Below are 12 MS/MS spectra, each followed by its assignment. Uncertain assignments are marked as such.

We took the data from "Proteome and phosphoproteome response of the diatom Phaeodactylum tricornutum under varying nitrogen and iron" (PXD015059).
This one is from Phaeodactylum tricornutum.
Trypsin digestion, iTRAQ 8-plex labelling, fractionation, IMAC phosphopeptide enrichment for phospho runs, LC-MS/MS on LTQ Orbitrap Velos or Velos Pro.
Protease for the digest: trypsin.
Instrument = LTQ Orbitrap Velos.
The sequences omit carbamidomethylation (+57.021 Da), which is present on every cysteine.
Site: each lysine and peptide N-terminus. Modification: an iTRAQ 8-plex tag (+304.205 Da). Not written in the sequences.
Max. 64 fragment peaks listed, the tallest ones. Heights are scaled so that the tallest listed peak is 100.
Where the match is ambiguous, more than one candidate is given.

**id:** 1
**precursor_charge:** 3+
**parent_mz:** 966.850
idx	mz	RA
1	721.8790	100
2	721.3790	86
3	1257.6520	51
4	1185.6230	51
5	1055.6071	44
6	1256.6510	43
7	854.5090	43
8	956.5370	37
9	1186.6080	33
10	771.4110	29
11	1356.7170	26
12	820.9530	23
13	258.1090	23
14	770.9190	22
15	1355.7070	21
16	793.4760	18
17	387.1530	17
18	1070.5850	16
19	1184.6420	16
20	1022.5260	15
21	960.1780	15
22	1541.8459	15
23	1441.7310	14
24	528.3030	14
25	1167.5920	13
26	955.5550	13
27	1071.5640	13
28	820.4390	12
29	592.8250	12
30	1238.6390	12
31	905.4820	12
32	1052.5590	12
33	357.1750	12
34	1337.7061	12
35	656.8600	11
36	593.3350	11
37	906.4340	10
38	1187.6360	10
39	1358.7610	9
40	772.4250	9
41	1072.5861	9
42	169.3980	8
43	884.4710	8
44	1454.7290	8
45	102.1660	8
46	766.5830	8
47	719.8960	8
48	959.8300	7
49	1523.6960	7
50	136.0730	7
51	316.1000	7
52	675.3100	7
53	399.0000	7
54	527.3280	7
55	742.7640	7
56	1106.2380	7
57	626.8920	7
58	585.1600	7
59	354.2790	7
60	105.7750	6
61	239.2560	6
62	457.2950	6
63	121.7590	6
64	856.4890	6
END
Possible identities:
1) IDFLYVEQEVVADDTPAVEAVLR as its M+3 isotope (prob. 99%)
Matched intensity: 42% | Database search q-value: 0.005
What each peak is: 136.0730 Imm-Y; 357.1750 internal-VEQ; 387.1530 internal-EQE; 793.4760 b4; 854.5090 y8; 955.5550 y9; 956.5370 b5; 960.1780 p-NH3³⁺; 1055.6071 b6; 1070.5850 y10; 1167.5920 y11-H2O; 1184.6420 b7; 1185.6230 y11; 1238.6390 y12-H2O; 1256.6510 y12; 1257.6520 y12 13C; 1337.7061 y13-H2O; 1355.7070 y13; 1356.7170 y13 13C

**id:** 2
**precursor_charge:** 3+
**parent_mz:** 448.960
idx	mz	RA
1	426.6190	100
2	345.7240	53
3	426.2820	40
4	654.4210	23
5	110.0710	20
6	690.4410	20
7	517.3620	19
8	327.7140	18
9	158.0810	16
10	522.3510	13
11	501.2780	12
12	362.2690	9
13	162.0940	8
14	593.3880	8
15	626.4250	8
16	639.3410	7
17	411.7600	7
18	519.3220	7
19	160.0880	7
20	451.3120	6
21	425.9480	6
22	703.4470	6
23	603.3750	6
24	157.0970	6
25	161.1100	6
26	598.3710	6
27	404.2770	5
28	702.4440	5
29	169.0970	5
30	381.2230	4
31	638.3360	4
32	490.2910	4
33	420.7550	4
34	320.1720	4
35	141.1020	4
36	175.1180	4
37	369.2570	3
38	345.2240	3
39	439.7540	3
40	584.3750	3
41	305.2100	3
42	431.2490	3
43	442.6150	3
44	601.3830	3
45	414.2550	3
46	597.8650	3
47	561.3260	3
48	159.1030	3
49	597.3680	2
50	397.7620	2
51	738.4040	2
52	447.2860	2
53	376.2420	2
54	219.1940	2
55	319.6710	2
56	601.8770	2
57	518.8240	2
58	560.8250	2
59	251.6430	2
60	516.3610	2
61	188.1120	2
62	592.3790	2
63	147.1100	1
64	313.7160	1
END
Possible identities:
1) VLHPAAK as its M+1 isotope (prob. 99%)
Matched intensity: 39% | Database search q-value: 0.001
What each peak is: 110.0710 Imm-H; 305.2100 whole tag; 327.7140 b3²⁺; 345.7240 y4²⁺; 376.2420 b4²⁺; 404.2770 b1; 411.7600 b5²⁺; 414.2550 y5²⁺; 442.6150 p-H2O³⁺; 451.3120 y1; 517.3620 b2; 522.3510 y2; 593.3880 y3; 626.4250 a3; 654.4210 b3; 690.4410 y4

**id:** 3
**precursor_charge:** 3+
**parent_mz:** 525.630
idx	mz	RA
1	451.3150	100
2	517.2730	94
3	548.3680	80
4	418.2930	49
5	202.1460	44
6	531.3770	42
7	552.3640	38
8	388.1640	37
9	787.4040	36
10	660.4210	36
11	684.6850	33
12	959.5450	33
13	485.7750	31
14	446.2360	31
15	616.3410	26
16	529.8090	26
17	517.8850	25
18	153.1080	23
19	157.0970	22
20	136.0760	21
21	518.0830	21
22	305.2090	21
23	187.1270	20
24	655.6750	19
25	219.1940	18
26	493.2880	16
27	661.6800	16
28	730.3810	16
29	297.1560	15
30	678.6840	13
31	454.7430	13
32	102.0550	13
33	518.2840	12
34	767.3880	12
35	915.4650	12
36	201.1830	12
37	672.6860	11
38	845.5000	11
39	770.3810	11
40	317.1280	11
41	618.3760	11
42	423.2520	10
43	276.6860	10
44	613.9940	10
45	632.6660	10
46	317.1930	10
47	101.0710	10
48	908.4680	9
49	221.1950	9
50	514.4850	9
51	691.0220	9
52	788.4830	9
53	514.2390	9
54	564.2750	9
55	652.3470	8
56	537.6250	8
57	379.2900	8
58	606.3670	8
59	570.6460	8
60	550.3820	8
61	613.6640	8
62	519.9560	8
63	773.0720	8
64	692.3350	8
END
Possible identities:
1) LLQ(deam)QGNVAEAAR (prob. 99%)
Matched intensity: 34% | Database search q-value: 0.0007
What each peak is: 101.0710 Imm-Q; 102.0550 Imm-E; 317.1930 y3; 418.2930 b1; 446.2360 y4; 514.2390 y10-NH3²⁺; 517.2730 y5; 519.9560 p-NH3³⁺; 531.3770 b2; 616.3410 y6; 660.4210 b3; 730.3810 y7; 770.3810 y8-NH3; 787.4040 y8; 788.4830 b4; 845.5000 b5; 915.4650 y9; 959.5450 b6

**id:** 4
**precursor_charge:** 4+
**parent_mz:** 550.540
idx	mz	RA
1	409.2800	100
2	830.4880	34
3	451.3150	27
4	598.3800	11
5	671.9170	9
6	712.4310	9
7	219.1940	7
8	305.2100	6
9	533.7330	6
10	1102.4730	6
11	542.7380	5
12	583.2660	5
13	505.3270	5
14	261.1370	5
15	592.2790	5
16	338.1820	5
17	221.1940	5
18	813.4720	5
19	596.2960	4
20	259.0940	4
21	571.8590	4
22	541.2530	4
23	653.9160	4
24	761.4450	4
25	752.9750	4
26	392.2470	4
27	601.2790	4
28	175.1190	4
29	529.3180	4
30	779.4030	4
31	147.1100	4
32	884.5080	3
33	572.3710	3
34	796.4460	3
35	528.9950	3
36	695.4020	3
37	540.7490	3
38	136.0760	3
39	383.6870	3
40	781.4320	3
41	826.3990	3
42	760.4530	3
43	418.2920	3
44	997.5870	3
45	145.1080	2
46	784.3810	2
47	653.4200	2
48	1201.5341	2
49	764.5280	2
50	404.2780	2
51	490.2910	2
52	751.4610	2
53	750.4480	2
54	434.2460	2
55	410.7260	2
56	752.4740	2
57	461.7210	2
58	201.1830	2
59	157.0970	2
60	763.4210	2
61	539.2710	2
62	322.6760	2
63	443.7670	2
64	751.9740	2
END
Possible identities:
1) SM(ox)GSTCSAVLATNFK as its M+1 isotope (prob. 99%)
Matched intensity: 25% | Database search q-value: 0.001
What each peak is: 305.2100 whole tag; 392.2470 b1; 434.2460 y5-NH3²⁺; 451.3150 y1; 490.2910 y6-H2O²⁺; 539.2710 b2; 596.2960 b3; 598.3800 y2; 695.4020 y3-NH3; 712.4310 y3; 784.3810 b5; 796.4460 y4-NH3; 813.4720 y4; 884.5080 y5; 997.5870 y6; 1102.4730 b8; 1201.5341 b9

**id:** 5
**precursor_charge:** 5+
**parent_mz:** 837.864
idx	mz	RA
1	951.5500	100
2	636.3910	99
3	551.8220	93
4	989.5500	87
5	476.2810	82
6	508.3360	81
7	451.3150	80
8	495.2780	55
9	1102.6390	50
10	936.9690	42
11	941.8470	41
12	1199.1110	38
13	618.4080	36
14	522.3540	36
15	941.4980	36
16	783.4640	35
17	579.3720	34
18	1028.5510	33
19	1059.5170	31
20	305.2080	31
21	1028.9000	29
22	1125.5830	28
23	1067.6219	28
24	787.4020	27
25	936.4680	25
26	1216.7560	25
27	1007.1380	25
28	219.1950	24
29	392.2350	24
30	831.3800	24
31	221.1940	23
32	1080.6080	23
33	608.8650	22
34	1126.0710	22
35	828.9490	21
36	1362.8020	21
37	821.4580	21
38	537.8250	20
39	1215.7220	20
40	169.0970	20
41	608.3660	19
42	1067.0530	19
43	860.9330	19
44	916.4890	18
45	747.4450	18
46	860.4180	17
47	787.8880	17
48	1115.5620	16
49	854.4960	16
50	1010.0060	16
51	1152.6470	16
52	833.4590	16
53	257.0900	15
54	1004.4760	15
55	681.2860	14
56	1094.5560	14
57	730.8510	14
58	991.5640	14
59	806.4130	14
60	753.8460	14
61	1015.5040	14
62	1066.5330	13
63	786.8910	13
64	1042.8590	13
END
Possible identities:
1) LTVEQNIIFPNVDEDKVDELLAEPAFGAGK as its M+1 isotope (prob. 75%)
2) LTVEQNIIFPN(deam)VDEDKVDELLAEPAFGAGK (prob. 15%)
Deamidation and a 13C precursor both add about 1 Da.
What each peak is for the leading candidate: 169.0970 internal-PA; 305.2080 whole tag; 392.2350 y5²⁺; 451.3150 y1; 476.2810 y7²⁺; 508.3360 y2; 579.3720 y3; 618.4080 b3; 636.3910 y4; 747.4450 b4; 783.4640 y5; 854.4960 y6; 941.4980 y21³⁺; 951.5500 y7; 989.5500 b6; 1102.6390 b7; 1215.7220 b8; 1362.8020 b9

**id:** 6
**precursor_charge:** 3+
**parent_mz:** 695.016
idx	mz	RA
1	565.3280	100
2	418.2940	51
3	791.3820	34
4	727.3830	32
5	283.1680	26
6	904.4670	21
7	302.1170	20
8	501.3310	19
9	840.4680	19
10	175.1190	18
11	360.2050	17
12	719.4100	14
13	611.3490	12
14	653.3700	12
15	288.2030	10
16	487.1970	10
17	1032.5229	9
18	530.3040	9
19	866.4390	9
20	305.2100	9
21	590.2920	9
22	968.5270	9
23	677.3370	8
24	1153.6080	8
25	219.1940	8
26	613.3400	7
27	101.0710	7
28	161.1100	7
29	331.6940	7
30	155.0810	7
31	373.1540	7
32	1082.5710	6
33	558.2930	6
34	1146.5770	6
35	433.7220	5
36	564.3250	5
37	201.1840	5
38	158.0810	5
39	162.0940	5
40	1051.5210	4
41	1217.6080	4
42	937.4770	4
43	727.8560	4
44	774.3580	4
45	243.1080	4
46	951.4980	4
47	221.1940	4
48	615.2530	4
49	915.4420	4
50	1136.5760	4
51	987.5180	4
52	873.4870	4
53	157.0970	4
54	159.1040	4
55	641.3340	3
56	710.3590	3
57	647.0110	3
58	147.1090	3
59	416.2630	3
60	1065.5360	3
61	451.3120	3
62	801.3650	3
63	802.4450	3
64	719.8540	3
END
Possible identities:
1) LMPGM(diox)ANQLNM(ox)NQIR (prob. 60%)
2) LM(diox)PGMANQLNM(ox)NQIR (prob. 25%)
The site of the modification is ambiguous.
What each peak is for the leading candidate: 101.0710 Imm-Q; 175.1190 y1; 288.2030 y2; 305.2100 whole tag; 416.2630 y3; 418.2940 b1; 530.3040 y4; 613.3400 y5-CH4SO; 677.3370 y5; 727.3830 y6-CH4SO; 774.3580 y6-NH3; 791.3820 y6; 840.4680 y7-CH4SO; 866.4390 b5; 904.4670 y7; 937.4770 b6; 968.5270 y8-CH4SO; 1032.5229 y8; 1051.5210 b7; 1082.5710 y9-CH4SO; 1146.5770 y9; 1153.6080 y10-CH4SO; 1217.6080 y10

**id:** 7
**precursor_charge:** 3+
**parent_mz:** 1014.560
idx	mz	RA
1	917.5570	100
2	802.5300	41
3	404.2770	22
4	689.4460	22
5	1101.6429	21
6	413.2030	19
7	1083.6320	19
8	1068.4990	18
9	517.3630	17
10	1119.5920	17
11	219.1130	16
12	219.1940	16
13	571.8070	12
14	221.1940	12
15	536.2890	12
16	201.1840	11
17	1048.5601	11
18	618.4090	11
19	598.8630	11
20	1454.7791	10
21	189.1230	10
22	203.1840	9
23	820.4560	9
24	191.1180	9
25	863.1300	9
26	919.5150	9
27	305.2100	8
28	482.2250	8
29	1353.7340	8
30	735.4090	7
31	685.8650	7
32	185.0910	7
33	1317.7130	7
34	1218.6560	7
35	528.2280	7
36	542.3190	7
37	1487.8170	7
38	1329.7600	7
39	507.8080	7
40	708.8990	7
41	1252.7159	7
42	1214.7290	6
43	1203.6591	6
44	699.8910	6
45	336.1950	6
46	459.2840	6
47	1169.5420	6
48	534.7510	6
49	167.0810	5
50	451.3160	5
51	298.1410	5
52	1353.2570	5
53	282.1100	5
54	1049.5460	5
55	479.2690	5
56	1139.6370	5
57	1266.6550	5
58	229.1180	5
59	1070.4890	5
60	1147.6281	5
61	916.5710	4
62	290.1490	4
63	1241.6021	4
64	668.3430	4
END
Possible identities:
1) VLTAIDPSIDSAVSDGKQVEAFAV as its M+1 isotope (prob. 99%)
Matched intensity: 58% | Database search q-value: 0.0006
What each peak is: 167.0810 internal-PS-H2O; 185.0910 internal-PS; 189.1230 y2; 191.1180 internal-AF-CO; 219.1130 internal-AF; 229.1180 internal-ID; 290.1490 internal-AFA; 305.2100 whole tag; 336.1950 y3; 404.2770 b1; 413.2030 internal-IDPS; 517.3630 b2; 618.4090 b3; 689.4460 b4; 802.5300 b5; 917.5570 b6; 1083.6320 b8-H2O; 1101.6429 b8; 1139.6370 b17²⁺; 1203.6591 b18²⁺; 1214.7290 b9; 1252.7159 y9; 1317.7130 b20²⁺; 1329.7600 b10; 1353.2570 b21²⁺; 1454.7791 y11; 1487.8170 b12

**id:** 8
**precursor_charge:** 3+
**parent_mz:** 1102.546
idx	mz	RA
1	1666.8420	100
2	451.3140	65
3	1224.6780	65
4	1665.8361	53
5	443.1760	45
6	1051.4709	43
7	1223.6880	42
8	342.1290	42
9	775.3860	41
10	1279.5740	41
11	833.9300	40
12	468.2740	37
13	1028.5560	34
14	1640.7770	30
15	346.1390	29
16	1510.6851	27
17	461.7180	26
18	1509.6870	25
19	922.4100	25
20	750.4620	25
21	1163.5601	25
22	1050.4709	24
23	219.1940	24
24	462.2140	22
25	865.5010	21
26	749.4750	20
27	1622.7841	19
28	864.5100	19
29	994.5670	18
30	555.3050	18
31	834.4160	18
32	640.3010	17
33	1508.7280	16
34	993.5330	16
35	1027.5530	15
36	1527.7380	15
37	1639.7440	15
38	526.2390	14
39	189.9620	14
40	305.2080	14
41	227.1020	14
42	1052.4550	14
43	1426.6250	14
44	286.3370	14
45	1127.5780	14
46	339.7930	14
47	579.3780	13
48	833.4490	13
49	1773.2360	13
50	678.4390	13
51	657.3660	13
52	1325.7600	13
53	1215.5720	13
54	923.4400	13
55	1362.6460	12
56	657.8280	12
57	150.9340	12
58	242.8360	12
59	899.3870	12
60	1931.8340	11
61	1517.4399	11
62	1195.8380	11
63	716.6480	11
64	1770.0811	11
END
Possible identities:
1) YSGYM(ox)Q(deam)IDFTIPEDTPVYDAVQK (prob. 95%)
Matched intensity: 53% | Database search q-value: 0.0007
What each peak is: 305.2080 whole tag; 342.1290 internal-PED; 443.1760 internal-PEDT; 451.3140 y1; 468.2740 b1; 555.3050 b2; 579.3780 y2; 678.4390 y3; 749.4750 y4; 775.3860 b4; 833.4490 y12²⁺; 864.5100 y5; 922.4100 b5; 1027.5530 y6; 1051.4709 b6; 1215.5720 b8-CH4SO; 1223.6880 y8; 1279.5740 b8; 1362.6460 b9-CH4SO; 1426.6250 b9; 1509.6870 b10-H2O; 1510.6851 b10-NH3; 1622.7841 b11-H2O; 1640.7770 b11; 1665.8361 y12; 1666.8420 y12 13C

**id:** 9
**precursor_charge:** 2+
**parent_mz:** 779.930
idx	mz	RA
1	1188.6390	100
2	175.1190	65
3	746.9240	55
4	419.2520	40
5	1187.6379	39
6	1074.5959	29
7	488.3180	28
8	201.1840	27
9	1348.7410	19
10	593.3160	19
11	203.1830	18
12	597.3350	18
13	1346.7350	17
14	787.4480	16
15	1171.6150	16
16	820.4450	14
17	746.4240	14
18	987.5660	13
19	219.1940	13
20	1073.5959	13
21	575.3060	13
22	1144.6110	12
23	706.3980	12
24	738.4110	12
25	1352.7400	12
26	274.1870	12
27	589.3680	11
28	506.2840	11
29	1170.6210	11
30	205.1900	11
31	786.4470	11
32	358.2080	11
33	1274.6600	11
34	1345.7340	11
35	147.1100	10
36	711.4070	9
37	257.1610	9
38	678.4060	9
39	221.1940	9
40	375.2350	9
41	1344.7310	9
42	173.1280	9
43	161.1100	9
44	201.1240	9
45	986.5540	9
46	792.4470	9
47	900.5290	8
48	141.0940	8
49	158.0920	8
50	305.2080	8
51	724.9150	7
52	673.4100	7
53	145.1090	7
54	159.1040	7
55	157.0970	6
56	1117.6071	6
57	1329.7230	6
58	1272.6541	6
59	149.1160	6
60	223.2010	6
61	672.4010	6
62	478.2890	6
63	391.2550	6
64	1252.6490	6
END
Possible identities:
1) NSSINM(ox)TITVR as its M+3 isotope (prob. 99%)
Matched intensity: 49% | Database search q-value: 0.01
What each peak is: 158.0920 y1-NH3; 175.1190 y1; 257.1610 y2-NH3; 274.1870 y2; 358.2080 y3-NH3; 375.2350 y3; 391.2550 a1; 419.2520 b1; 478.2890 a2; 488.3180 y4; 506.2840 b2; 575.3060 b3-H2O; 589.3680 y5; 593.3160 b3; 672.4010 y6-CH4SO; 673.4100 y6-CH4SO 13C; 678.4060 a4; 706.3980 b4; 746.4240 p-CH4SO²⁺; 746.9240 p-CH4SO²⁺ 13C; 786.4470 y7-CH4SO; 787.4480 y7-CH4SO 13C; 792.4470 a5; 820.4450 b5; 986.5540 y9-CH4SO; 987.5660 y9-CH4SO 13C; 1073.5959 y10-CH4SO; 1074.5959 y10-CH4SO 13C; 1117.6071 b8-CH4SO

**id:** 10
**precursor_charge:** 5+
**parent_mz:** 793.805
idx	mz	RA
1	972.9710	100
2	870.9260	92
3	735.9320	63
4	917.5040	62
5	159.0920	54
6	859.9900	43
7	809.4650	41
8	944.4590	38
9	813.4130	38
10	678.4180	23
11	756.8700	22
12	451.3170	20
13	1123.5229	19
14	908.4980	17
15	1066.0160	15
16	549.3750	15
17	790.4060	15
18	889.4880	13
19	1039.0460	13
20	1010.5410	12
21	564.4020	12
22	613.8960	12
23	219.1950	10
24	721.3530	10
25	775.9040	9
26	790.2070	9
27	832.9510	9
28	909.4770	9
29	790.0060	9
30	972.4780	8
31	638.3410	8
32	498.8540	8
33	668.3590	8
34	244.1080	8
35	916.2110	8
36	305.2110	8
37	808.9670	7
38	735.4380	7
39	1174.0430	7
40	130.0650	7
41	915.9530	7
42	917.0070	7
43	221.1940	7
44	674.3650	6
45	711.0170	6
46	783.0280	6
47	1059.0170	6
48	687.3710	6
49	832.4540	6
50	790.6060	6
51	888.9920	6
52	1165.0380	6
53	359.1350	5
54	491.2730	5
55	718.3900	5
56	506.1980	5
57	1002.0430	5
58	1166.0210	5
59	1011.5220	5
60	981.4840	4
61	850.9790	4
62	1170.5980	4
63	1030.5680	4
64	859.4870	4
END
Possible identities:
1) GEFVGDFRNDAIDFGWDTFDEETKLK as its M+1 isotope (prob. 99%)
Matched intensity: 81% | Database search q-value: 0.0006
What each peak is: 159.0920 Imm-W; 244.1080 internal-GW; 305.2110 whole tag; 359.1350 internal-GWD; 451.3170 y1; 491.2730 b2; 498.8540 y3²⁺; 506.1980 internal-DFGW; 549.3750 y4²⁺; 564.4020 y2; 613.8960 y5²⁺; 638.3410 b3; 678.4180 y6²⁺; 721.3530 b10²⁺; 735.9320 y7²⁺; 756.8700 b11²⁺; 790.0060 p-H2O⁵⁺; 790.2070 p-NH3⁵⁺; 790.4060 p-NH3⁵⁺ 13C; 790.6060 p-NH3⁵⁺ 13C2; 809.4650 y8²⁺; 813.4130 b12²⁺; 850.9790 y9-H2O²⁺; 859.9900 y9²⁺; 870.9260 b13²⁺; 908.4980 y10-H2O²⁺; 917.5040 y10²⁺; 944.4590 b14²⁺; 972.9710 b15²⁺; 1010.5410 y11²⁺; 1039.0460 y12²⁺; 1066.0160 b16²⁺; 1123.5229 b17²⁺; 1165.0380 b18-H2O²⁺; 1174.0430 b18²⁺

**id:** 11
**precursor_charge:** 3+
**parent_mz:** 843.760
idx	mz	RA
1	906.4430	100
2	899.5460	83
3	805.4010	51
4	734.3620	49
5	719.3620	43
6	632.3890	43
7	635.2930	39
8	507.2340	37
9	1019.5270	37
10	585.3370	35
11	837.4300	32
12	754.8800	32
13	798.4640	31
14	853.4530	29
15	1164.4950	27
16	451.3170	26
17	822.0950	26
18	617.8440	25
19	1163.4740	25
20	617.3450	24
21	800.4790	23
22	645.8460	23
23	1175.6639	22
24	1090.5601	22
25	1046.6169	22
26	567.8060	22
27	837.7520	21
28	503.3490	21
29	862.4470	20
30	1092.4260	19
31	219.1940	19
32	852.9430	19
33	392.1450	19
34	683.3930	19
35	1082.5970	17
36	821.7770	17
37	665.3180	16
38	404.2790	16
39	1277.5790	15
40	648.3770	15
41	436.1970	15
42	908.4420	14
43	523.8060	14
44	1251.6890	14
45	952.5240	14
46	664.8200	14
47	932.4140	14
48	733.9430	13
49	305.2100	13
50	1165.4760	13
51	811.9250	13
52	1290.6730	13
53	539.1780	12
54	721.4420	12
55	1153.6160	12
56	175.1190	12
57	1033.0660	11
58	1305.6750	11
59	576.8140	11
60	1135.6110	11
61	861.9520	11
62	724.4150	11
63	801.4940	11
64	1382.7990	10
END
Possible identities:
1) VVEPAVFEDM(ox)ALTAVQACTR as its M+2 isotope (prob. 99%)
Matched intensity: 46% | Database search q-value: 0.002
What each peak is: 175.1190 y1; 305.2100 whole tag; 392.1450 internal-FED; 404.2790 b1; 436.1970 y3; 503.3490 b2; 507.2340 y4; 539.1780 internal-FEDM(ox); 632.3890 b3; 635.2930 y5; 734.3620 y6; 800.4790 b5; 805.4010 y7; 837.4300 p-NH3³⁺; 899.5460 b6; 906.4430 y8; 1019.5270 y9; 1046.6169 b7; 1090.5601 y10; 1175.6639 b8; 1290.6730 b9

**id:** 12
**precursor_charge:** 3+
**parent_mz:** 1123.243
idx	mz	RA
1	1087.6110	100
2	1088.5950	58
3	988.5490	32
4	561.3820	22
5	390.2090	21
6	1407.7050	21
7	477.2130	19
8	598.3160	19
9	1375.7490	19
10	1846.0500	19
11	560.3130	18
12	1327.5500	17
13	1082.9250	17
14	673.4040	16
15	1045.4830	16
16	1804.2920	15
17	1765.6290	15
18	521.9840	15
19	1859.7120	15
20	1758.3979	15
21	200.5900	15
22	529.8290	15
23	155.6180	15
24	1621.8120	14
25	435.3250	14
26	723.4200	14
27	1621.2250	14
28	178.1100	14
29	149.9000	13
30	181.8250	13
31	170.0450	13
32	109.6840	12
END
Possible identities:
1) AIANEANVPFYSVAGSEFVEM(ox)FIGIGASR as its M+1 isotope (prob. 55%)
2) other (prob. 45%)
What each peak is: 390.2090 y4; 560.3130 y6; 598.3160 y11²⁺; 673.4040 y7; 988.5490 b7; 1087.6110 b8